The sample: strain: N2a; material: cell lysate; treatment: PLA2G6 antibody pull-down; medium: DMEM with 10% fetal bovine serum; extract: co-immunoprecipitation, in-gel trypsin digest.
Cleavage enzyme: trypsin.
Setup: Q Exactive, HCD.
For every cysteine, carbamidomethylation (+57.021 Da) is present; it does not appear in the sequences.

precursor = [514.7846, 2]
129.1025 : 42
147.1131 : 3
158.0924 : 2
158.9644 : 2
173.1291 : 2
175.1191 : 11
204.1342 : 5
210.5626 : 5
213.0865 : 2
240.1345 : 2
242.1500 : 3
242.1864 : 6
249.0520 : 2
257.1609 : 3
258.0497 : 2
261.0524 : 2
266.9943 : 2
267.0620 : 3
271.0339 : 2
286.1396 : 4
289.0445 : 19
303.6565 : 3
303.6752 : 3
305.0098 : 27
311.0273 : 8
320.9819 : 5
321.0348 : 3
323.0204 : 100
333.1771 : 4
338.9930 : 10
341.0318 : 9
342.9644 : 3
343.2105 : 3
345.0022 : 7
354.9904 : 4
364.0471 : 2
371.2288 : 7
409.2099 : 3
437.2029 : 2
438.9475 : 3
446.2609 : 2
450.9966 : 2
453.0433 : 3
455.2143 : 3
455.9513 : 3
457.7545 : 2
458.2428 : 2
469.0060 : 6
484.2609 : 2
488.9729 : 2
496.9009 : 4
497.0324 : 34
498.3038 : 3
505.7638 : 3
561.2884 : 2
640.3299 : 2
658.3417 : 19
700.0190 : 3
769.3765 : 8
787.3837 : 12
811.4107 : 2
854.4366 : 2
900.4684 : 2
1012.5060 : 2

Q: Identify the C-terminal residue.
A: The residue is lysine (K).

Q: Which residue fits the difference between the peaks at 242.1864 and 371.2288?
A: Gap of 129.0424 observed, consistent with residue mass 129.0426 for glutamate (E).

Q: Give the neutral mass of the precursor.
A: The value is 1027.555 Da, the product of (m/z − 1.00728) and 2.

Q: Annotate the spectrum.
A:
m/z 129.1025: y1-H2O
m/z 147.1131: y1
m/z 204.1342: y2
m/z 242.1864: b2
m/z 333.1771: y3
m/z 371.2288: b3
m/z 446.2609: y4
m/z 458.2428: y8^2
m/z 561.2884: y5
m/z 640.3299: y6-H2O
m/z 658.3417: y6
m/z 769.3765: y7-H2O
m/z 787.3837: y7

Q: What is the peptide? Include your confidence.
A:
* LKEPDIEGK (prob. 99%)